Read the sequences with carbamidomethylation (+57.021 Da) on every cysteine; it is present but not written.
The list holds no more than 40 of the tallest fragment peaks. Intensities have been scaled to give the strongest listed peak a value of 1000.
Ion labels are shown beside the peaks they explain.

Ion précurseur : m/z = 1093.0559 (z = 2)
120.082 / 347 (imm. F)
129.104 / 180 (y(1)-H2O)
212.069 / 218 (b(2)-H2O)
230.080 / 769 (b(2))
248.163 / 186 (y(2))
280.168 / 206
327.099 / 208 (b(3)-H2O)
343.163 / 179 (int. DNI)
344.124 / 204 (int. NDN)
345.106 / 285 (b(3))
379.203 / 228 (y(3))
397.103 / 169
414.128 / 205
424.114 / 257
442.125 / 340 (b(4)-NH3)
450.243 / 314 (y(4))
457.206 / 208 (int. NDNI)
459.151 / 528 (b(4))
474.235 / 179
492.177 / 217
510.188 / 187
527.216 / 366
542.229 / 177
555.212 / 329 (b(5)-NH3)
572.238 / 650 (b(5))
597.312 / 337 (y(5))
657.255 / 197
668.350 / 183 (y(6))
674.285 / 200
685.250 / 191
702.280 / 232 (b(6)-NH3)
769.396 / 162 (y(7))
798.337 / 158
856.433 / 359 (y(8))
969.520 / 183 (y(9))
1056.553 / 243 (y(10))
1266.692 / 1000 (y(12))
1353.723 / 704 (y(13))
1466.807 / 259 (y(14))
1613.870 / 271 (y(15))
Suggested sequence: DNDNIFLSPLSISTAFAMTK
Match confidence: near certain, 99%
PTMs: none; Chemical formula: C97H153N23O32S; Calculated mass: 2184.0773 Da; Explained intensity: 77%; Taxon: Homo sapiens; Neutral mass: 2184.097 Da

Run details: The sample was prepared from Homo sapiens. Ion dissociation was performed by HCD.